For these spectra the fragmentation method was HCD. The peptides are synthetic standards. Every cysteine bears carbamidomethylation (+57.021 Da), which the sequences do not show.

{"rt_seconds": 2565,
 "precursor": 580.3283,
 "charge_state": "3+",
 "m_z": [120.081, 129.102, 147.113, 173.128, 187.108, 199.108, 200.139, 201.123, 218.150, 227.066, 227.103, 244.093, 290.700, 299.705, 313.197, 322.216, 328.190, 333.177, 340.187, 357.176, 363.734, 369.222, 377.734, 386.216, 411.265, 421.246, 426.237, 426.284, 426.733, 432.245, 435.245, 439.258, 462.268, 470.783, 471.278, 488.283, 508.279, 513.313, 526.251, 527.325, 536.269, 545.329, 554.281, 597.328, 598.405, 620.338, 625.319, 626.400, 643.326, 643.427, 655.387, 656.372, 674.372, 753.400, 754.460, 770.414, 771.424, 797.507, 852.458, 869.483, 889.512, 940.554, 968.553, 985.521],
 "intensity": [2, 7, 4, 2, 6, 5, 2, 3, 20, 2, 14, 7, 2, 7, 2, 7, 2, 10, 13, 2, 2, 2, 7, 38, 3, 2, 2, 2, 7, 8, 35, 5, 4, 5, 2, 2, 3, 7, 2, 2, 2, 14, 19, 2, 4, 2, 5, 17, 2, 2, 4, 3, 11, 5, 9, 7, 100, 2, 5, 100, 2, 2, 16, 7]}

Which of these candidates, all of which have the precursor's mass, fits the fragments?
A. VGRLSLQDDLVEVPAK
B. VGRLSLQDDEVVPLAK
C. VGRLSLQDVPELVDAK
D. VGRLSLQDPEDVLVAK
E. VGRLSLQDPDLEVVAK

C = VGRLSLQDVPELVDAK. b and y ions with a match: 11 for A, 11 for B, 18 for C, 11 for D and 12 for E.

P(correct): 0.99
Explained peaks:
- a2, 129.10
- y1, 147.11
- int(PE-CO), 199.11
- y2-H2O, 200.14
- y2-NH3, 201.12
- y2, 218.15
- int(PE), 227.10
- int(QD), 244.09
- b3, 313.20
- y3, 333.18
- int(PEL), 340.19
- int(LQD), 357.18
- b7-NH3 2+, 369.22
- b7 2+, 377.73
- y7 2+, 386.22
- b8-H2O 2+, 426.24
- b4, 426.28
- b8-NH3 2+, 426.73
- y4, 432.25
- b8 2+, 435.25
- int(VPEL), 439.26
- b5, 513.31
- y5, 545.33
- int(PELVD), 554.28
- a6, 598.41
- int(PELVDA), 625.32
- b6, 626.40
- y6, 674.37
- b7, 754.46
- y7, 771.42
- b8-NH3, 852.46
- b8, 869.48
- a9, 940.55
- b9, 968.55
- y9, 985.52